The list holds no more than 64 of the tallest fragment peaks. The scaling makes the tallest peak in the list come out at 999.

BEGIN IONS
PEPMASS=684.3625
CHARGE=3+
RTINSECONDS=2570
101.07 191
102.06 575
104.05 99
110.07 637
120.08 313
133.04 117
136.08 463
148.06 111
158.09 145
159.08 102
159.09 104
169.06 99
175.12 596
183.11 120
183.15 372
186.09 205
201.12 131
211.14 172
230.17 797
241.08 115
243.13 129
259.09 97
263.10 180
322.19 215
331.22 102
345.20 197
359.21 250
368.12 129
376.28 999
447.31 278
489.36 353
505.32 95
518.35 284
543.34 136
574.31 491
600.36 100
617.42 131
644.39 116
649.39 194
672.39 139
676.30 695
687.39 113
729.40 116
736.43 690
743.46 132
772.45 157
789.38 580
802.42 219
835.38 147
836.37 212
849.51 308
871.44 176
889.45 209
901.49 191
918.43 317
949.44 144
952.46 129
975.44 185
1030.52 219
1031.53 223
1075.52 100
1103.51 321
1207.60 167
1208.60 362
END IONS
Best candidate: [TMT6plex]-DDSELEGQVISC[Carbamidomethyl]LK[TMT6plex] 99%
Elemental formula: C81[13C]8H149N19[15N]2O31S | Monoisotopic mass: 2050.0658 Da | Precursor mass error: -0.1 ppm | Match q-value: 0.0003 | Measured neutral mass: 2050.066 Da
Matched peaks: 101.07: immonium Q; 102.06: immonium E; 133.04: immonium C(cam); 230.17: intact tag; 345.20: b1; 376.28: y1; 489.36: y2; 649.39: y3; 676.30: b4; 736.43: y4; 789.38: b5; 849.51: y5; 918.43: b6; 975.44: b7; 1075.52: a8; 1103.51: b8

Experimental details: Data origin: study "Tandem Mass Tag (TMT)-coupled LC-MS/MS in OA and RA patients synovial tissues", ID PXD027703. The sample was prepared from Homo sapiens. Sample conditions: run type: fraction series; material: synovial tissue; mixed groups: rheumatoid arthritis pools and osteoarthritis pools; extract: high pH reversed-phase peptide fraction. Cleavage enzyme: trypsin. The instrument in this experiment was Q Exactive; ions were fragmented by HCD.